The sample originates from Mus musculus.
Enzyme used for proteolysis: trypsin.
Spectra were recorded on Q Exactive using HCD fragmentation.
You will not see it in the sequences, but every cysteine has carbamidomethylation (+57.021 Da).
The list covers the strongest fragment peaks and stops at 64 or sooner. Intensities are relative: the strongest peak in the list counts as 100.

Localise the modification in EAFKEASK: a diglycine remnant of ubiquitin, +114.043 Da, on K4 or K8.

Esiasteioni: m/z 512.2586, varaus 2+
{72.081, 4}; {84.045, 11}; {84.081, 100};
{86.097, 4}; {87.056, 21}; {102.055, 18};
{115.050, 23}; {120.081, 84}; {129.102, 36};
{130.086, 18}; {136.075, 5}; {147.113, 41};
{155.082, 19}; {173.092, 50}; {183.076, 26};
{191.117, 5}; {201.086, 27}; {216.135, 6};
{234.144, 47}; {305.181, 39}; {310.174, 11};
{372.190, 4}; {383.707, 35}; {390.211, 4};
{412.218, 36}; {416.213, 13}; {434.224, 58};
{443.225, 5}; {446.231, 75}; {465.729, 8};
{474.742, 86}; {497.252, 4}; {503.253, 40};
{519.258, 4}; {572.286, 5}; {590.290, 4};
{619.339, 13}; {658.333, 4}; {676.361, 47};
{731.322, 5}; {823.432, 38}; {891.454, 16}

Ion evidence (y1 at 147.113, y2 at 234.144 and y4 at 434.224) fits K4, not K8. The site is K4, and the peptide is written EAFK[GG]EASK.

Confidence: 99%
Peaks accounted for: y1 (147.113) | y2 (234.144) | y3 (305.181) | y4 (434.224) | y5 (676.361) | y6 (823.432) | y6^2+ (412.218) | b2 (201.086) | b4 (590.290) | y1-18 (129.102) | y1-17 (130.086) | y2-18 (216.135) | y4-18 (416.213) | b2-18 (183.076) | b4-18 (572.286) | a1 (102.055) | a2 (173.092) | precursor-18^2+ (503.253) | internal-K[GG]E (372.190) | internal-FK[GG] (390.211) | internal-K[GG]EA (443.225) | internal-FK[GG]E (519.258) | E-18 immonium (84.045) | K-17 immonium (84.081) | F immonium (120.081)